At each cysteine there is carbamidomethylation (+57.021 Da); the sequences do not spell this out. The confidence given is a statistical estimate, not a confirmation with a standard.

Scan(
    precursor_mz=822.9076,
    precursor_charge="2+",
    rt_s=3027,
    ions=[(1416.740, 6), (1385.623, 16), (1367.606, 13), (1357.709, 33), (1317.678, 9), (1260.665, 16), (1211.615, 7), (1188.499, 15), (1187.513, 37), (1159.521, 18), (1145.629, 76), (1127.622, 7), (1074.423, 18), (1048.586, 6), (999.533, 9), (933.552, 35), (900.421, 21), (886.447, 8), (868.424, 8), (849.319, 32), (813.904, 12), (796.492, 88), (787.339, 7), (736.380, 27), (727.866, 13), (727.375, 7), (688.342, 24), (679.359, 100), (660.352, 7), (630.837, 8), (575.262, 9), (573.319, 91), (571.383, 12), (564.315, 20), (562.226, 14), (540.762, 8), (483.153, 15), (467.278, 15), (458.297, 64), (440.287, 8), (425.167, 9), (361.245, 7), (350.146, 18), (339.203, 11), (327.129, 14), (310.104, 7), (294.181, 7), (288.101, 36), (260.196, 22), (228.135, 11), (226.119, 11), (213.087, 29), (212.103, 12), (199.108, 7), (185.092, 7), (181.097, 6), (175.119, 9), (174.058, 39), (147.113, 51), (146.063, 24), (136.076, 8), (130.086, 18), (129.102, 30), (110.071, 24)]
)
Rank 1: [Acetyl]-MNPDPDHPQLPTIK
Match confidence: 99%
Calculated monoisotopic mass: 1643.7977 Da
Error: +1.8 ppm
Explained intensity: 88%
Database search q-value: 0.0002
Precursor neutral mass: 1643.801 Da
Residues whose order the peaks leave open: P8-Q9
Peaks accounted for: 110.07 (imm H) | 129.10 (y1-H2O) | 130.09 (y1-NH3) | 146.06 (a1) | 147.11 (y1) | 174.06 (b1) | 181.10 (PT-H2O internal) | 185.09 (PD-CO internal) | 199.11 (PT internal) | 212.10 (NP internal) | 213.09 (PD internal) | 226.12 (PQ internal) | 260.20 (y2) | 288.10 (b2) | 327.13 (NPD internal) | 339.20 (PQL internal) | 350.15 (PDH internal) | 361.25 (y3) | 425.17 (b7^2) | 440.29 (y4-H2O) | 458.30 (y4) | 467.28 (y8^2) | 483.15 (b4-NH3) | 562.23 (PDPDH internal) | 564.32 (y10-H2O^2) | 571.38 (y5) | 573.32 (y10^2) | 630.84 (y11^2) | 679.36 (y12^2) | 688.34 (PDHPQL internal) | 727.38 (y13-H2O^2) | 727.87 (y13-NH3^2) | 736.38 (y13^2) | 796.49 (y7) | 813.90 (precursor-H2O^2) | 849.32 (b7) | 933.55 (y8) | 1048.59 (y9) | 1074.42 (b9) | 1127.62 (y10-H2O) | 1145.63 (y10) | 1159.52 (a10) | 1187.51 (b10) | 1260.67 (y11) | 1357.71 (y12) | 1367.61 (b12-H2O) | 1385.62 (b12)

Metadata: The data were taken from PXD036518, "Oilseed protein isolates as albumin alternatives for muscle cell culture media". Alkaline extraction (pH 12.5), acid precipitation (pH 4.5), resolubilization at pH 7.2, 3 kDa ultrafiltration; DTT/IAA, S-trap trypsin digestion; nanoLC C18 100-min gradient, Orbitrap Exploris 480 DDA. Sample conditions: organism: Brassica napus; material: rapeseed protein isolate; extract: alkaline extraction, acid precipitation, soluble at pH 7.2, ultrafiltration 3 kDa. Proteolytic enzyme: trypsin. The instrument in this experiment was Orbitrap Exploris 480; ions were fragmented by HCD.